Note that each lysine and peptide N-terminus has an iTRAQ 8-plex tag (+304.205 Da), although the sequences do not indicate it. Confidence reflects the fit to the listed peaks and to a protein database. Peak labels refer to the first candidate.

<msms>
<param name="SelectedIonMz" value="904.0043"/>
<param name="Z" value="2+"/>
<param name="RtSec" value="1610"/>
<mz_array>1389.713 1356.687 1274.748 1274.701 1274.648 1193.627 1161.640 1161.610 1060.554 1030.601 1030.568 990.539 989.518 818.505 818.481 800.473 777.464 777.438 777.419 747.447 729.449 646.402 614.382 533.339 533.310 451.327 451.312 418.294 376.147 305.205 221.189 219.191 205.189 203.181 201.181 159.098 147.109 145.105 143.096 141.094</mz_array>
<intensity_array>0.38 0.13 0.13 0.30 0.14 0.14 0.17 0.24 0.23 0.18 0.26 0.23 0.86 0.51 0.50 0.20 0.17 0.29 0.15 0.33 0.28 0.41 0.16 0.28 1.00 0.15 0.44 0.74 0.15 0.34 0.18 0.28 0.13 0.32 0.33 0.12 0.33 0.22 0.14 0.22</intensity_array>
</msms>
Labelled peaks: PDY internal 376.147; b1 418.294; y1 451.312; y2 614.382; b3 646.402; b4-18 729.449; b4 747.447; y3 777.438; b5-18 800.473; b5 818.481; y5 989.518; b7 1030.568; y6 1060.554; y7 1161.610; b8 1193.627; y8 1274.701; b9 1356.687; y9 1389.713
Matches:
1. IDITAPDYYK	99%
Elemental formula: C70[13C]14H131N17[15N]2O24; Calculated mass: 1806.0025 Da; Mass error: -4.7 ppm; Explained intensity: 51%; Bond coverage: 8 of 9; From protein: Translation initiation factor 2 subunit alpha (eif2a, A0A097QU48); Residues: 226-235; Residues the ladder does not order: P6-D7

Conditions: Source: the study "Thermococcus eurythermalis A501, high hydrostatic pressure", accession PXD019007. This one is from Thermococcus eurythermalis. Cells lysed in urea/thiourea/CHAPS, reduced, alkylated, acetone precipitated, trypsin digested, 8-plex iTRAQ labelled, pooled, SCX fractionated into 20 fractions; nano-LC C18 35 min gradient, TripleTOF 5600 IDA. Sample conditions: strain: A501; material: cells; medium: Thermococcales rich medium; genome: CP008887-CP008888. Proteolysis was carried out with trypsin. Recorded on TripleTOF 5600.